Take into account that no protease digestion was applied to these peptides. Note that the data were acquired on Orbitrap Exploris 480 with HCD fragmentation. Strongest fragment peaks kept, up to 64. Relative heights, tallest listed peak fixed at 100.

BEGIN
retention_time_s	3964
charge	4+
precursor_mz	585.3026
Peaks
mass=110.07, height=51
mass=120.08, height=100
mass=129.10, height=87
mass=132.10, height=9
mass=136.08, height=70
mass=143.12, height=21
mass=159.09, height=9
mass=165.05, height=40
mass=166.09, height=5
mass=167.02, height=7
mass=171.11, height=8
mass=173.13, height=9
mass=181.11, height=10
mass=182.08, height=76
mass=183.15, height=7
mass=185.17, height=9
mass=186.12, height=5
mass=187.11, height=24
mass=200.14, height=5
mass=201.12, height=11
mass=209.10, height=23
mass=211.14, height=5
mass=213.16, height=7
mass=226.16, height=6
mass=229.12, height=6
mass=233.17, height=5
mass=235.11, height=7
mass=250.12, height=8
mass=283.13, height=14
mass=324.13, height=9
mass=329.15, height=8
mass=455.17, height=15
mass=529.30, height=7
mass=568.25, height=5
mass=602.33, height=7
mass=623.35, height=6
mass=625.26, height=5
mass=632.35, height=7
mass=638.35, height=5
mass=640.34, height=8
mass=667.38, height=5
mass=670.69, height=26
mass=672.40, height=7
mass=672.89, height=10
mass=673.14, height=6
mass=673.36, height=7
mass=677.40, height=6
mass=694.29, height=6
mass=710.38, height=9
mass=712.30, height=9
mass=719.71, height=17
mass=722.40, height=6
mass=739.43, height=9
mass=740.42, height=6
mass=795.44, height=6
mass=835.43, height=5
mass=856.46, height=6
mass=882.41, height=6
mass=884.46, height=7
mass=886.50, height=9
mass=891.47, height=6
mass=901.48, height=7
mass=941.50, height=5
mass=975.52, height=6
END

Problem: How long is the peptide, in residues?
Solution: Its length is 21 residues.

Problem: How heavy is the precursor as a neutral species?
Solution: That works out to 2337.181 Da: (m/z − 1.00728) × 4.

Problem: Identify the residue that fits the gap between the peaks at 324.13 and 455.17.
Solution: A residue mass of 131.04, that of methionine (M), matches the observed gap of 131.04.

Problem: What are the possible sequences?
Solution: HADMLGSLGPKEAKKAFLDFY 0.99

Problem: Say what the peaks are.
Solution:
110.07: H immonium
120.08: F immonium
136.08: Y immonium
143.12: int LG-28
171.11: int LG
173.13: int SL-28
181.11: a2
182.08: y1
200.14: int AK
201.12: int SL
209.10: b2
226.16: int PK
229.12: int LD
324.13: b3
329.15: y2
455.17: b4
568.25: b5
632.35: b18(3+)
670.69: b19(3+)
712.30: b7
719.71: b20(3+)
882.41: b9
891.47: b17(2+)

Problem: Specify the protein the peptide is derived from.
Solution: Rho guanine nucleotide exchange factor 1 (ARHGEF1, Q92888, Homo sapiens), residues 80 to 100.